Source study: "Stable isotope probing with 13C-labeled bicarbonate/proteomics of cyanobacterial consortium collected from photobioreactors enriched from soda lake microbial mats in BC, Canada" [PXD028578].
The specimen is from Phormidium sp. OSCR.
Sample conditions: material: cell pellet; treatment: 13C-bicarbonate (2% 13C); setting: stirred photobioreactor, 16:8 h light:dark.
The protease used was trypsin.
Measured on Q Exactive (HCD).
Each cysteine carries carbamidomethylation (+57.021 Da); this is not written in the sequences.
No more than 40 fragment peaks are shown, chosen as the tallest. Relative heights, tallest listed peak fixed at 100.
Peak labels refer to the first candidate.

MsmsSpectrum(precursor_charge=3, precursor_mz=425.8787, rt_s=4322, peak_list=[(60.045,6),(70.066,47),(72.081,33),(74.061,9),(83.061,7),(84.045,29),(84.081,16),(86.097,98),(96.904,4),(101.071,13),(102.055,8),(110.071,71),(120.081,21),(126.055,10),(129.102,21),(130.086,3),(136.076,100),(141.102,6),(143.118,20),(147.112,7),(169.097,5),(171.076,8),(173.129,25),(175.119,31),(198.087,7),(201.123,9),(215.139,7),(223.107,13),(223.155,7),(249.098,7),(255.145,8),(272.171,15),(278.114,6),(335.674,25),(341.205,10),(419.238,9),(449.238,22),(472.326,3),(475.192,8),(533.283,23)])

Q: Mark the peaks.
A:
m/z 60.045: imm S
m/z 70.066: imm P
m/z 84.045: imm Q-NH3
m/z 86.097: imm L/I
m/z 101.071: a1
m/z 110.071: imm H
m/z 120.081: imm F
m/z 136.076: imm Y
m/z 175.119: y1
m/z 198.087: b2-H2O
m/z 255.145: y2-NH3
m/z 272.171: y2
m/z 278.114: internal-YGG
m/z 335.674: y5²⁺
m/z 419.238: y3
m/z 449.238: y8²⁺
m/z 475.192: b5-H2O
m/z 533.283: y4

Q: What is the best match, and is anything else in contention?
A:
- QSYGGLHNFPR (99%)

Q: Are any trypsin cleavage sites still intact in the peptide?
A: Zero.

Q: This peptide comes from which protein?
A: Uncharacterized protein (NIES30_12240, A0A1U7J568, Phormidium tenue), residues 1346 to 1356.

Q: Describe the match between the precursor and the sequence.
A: By calculation the m/z is 425.8791, which means an error of -1.1 ppm.